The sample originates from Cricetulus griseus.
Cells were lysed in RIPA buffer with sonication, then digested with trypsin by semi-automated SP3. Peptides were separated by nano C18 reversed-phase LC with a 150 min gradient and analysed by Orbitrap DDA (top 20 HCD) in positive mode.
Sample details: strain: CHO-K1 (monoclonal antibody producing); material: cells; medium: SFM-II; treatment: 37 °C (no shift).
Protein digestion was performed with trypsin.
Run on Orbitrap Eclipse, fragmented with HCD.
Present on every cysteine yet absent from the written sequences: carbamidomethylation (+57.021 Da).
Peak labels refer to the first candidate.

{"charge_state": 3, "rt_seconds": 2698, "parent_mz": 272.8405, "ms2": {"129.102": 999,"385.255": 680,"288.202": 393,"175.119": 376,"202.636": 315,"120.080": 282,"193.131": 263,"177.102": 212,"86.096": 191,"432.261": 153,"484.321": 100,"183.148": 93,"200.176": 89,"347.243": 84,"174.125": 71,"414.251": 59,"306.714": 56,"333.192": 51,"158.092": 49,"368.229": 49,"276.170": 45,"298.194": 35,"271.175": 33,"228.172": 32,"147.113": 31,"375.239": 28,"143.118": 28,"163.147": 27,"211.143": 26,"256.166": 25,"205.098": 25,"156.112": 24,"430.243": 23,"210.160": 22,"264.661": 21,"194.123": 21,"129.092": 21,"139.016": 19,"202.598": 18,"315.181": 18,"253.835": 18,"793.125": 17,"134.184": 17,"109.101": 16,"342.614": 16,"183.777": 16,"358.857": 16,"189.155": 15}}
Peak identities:
  175.119 y1 +R
  288.202 y2 +L
  385.255 y3 +P
  193.131 y3(2+)
  484.321 y4 +V
  306.714 y5(2+) +K
  253.835 y6(3+) +F
  205.098 b2 +GF
  333.192 b3 +K
  432.261 b4 +V
  158.092 y1-17
  271.175 y2-17
  368.229 y3-17
  315.181 b3-18
  414.251 b4-18
  177.102 a2
  183.148 internal PL-28
  200.176 internal KV-28
  211.143 internal PL
  228.172 internal KV
  276.170 internal FK
  375.239 internal FKV
  86.096 imm L/I
  120.080 imm F
What it could be:
#1 GFKVPLR (very strong)
Chemical formula: C39H65N11O8
Calculated mass: 815.5018 Da
Measured neutral mass: 815.500 Da
Order not fixed by the main ion series: none